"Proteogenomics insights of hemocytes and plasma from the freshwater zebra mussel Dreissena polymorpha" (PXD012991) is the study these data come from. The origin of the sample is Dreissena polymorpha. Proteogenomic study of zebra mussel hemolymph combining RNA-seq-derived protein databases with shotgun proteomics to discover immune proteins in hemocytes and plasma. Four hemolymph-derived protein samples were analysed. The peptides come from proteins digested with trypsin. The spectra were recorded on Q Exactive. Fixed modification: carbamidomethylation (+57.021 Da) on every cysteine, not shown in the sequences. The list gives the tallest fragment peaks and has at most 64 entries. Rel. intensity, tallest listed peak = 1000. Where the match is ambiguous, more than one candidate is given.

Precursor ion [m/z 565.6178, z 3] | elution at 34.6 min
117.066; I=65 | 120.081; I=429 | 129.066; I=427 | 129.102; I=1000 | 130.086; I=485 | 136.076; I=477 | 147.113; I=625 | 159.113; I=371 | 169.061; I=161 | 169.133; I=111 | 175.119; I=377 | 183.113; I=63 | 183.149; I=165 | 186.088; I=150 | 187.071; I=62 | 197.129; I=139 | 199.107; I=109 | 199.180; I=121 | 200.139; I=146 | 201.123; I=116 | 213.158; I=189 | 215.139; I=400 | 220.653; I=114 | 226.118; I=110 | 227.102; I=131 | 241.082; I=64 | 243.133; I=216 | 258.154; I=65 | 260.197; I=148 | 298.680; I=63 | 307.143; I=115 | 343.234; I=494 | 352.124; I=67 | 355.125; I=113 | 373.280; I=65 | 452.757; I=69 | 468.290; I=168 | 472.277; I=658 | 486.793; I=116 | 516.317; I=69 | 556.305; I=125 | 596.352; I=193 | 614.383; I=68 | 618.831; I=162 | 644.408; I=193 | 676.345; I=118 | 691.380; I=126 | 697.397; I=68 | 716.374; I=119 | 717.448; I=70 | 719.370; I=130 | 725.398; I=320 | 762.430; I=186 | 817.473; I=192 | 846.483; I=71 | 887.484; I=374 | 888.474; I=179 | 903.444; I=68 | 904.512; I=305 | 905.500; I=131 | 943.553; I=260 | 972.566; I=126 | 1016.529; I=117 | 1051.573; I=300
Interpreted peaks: {"y1-H2O+": 129.102, "y1+": 147.113, "y1-NH3+": 130.086, "F immonium": 120.081, "b2+": 129.066, "y8-NH3+": 887.484, "y8+": 904.512, "y9+": 1051.573, "y7+": 817.473, "y11++": 618.831, "y2+": 260.197, "y14++": 719.370, "y8++": 452.757, "y3+": 373.280}
Proposed sequence: GAEGGSGQFSSNKDLLK, probability 0.99
PTMs: none
Theoretical neutral mass: 1693.8271 Da
Bonds covered: 9 of 16
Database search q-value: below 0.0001
Source protein: Uncharacterized protein (DPMN_004438, A0A9D4MMU0)
Probably co-isolated: TRPIQEPLADKLSTK (3+, m/z 566.32): b2+ 258.154, b4+ 468.290, b5+ 596.352, b6+ 725.398, y7+ 762.430, y9+ 972.566